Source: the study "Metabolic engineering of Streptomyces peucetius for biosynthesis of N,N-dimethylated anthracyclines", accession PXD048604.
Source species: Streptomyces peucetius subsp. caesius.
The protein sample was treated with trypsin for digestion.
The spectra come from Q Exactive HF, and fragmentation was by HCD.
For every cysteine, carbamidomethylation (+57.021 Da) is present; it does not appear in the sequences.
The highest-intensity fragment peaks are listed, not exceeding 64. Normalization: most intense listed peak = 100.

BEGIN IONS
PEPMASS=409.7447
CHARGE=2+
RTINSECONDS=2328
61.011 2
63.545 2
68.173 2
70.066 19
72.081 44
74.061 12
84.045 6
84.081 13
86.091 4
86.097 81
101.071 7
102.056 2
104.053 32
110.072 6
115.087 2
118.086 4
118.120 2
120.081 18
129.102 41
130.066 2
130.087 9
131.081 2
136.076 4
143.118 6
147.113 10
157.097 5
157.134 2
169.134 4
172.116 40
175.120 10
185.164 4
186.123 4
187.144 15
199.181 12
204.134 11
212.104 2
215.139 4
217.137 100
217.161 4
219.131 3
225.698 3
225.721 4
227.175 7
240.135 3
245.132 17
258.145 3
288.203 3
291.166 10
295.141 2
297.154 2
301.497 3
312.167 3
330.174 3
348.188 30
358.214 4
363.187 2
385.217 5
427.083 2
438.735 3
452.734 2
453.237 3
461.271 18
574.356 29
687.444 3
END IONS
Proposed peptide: MILLGSGK (prob. 0.99)
PTMs: none | Calculated mass: 817.4732 Da | Precursor mass error: +2.1 ppm | Cleavages seen: 7 of 7 | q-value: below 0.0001 | Observed mass: 817.475 Da | Order taken from the database: none
Peak labels: a(2) (217.137) | imm(L/I) (86.097) | y(1)-H2O (129.102) | imm(M) (104.053) | y(4) (348.188) | y(6) (574.356) | y(5) (461.271) | b(2) (245.132) | imm(K-NH3) (84.081) | int IL-CO (199.181) | y(2) (204.134) | y(3) (291.166) | y(1) (147.113) | y(1)-NH3 (130.087) | int IL (227.175) | b(3) (358.214) | y(2)-H2O (186.123) | y(4)-H2O (330.174) | int LGS-H2O (240.135) | y(7) (687.444) | int LGS (258.145)